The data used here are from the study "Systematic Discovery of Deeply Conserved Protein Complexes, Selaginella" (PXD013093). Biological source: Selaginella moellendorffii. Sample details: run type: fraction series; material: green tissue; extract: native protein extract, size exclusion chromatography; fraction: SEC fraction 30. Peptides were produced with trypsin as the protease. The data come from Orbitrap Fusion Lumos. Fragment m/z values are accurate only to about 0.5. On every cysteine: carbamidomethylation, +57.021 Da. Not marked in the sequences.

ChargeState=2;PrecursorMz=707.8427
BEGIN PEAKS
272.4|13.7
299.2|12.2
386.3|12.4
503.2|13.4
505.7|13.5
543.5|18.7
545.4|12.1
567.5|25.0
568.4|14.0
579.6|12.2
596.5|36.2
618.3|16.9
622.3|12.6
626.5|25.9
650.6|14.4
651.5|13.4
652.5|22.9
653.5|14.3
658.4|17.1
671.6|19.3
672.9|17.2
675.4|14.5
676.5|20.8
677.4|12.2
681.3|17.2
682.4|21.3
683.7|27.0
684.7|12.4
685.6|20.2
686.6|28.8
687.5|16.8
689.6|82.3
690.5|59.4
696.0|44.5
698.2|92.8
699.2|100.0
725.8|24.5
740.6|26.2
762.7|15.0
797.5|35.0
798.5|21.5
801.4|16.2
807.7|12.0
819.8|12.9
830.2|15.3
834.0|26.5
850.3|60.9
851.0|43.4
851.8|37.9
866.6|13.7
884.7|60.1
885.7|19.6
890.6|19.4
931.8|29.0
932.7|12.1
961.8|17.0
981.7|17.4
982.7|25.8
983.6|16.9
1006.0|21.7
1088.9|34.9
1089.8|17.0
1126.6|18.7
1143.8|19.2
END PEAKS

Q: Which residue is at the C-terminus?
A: Arginine, R.

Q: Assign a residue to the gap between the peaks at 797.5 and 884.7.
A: The spacing comes out at 87.2. That corresponds to serine (S), residue mass 87.0.

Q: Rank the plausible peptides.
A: YYGFSGGSPLNPR
Reliability: 0.99

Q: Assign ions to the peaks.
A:
  272.4 y2
  386.3 y3
  596.5 y5
  618.3 b5
  626.5 y12²⁺
  675.4 b6
  699.2 parent-H2O²⁺
  740.6 y7
  797.5 y8
  798.5 y8 M+1
  801.4 b8-H2O
  866.6 y9-H2O
  884.7 y9
  885.7 y9 M+1
  1088.9 y11
  1089.8 y11 M+1
  1126.6 b11-NH3
  1143.8 b11

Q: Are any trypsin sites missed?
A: None were missed.

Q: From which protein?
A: Uncharacterized protein AIR3L5b-2 (AIR3L5b-2, D8SHW7), residues 196 to 208.

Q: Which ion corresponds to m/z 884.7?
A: The peak at m/z 884.7 comes from y9, that is, the last 9 residues (SGGSPLNPR), charge 1+.